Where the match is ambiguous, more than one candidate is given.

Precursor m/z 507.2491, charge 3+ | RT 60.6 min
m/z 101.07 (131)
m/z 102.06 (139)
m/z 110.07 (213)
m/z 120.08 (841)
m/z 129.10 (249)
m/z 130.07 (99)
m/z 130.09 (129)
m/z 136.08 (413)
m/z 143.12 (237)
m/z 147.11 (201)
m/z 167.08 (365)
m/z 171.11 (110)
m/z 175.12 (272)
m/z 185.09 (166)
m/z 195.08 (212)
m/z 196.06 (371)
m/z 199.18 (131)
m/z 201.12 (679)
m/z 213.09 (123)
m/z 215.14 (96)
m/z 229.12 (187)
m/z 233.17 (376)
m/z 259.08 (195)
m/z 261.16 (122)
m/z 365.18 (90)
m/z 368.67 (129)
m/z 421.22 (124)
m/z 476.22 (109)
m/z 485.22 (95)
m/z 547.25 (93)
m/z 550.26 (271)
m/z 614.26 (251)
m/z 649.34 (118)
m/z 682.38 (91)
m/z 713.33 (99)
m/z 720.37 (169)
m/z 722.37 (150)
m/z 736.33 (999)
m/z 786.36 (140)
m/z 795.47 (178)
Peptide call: FLPSYQAVEYM(ox)R
Confidence in the match: 90%
Chemical formula: C70H102N16O20S | Monoisotopic mass: 1518.7177 Da | Error: +5.1 ppm | Explained intensity: 37% | Protein: N(4)-(beta-N-acetylglucosaminyl)-L-asparaginase (AGA, P20933) | Protein's organism: Homo sapiens | Observed mass: 1518.725 Da | Order not shown by the fragments: F1-L2, P3-A7, Y10-M11
Peak assignments:
y1: 175.12
y3: 485.22
y4: 614.26
y5: 713.33
b2: 261.16
y3-CH4SO: 421.22
y4-CH4SO: 550.26
y6-CH4SO: 720.37
a2: 233.17
int(PSYQ): 476.22
immonium Q: 101.07
immonium E: 102.06
immonium F: 120.08
immonium Y: 136.08

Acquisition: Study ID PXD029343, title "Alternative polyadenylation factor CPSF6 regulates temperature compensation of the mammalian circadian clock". Sampled organism(s): Homo sapiens. Digestion was done with trypsin. The peptide ions were fragmented by HCD; the mass spectrometer was Q Exactive HF.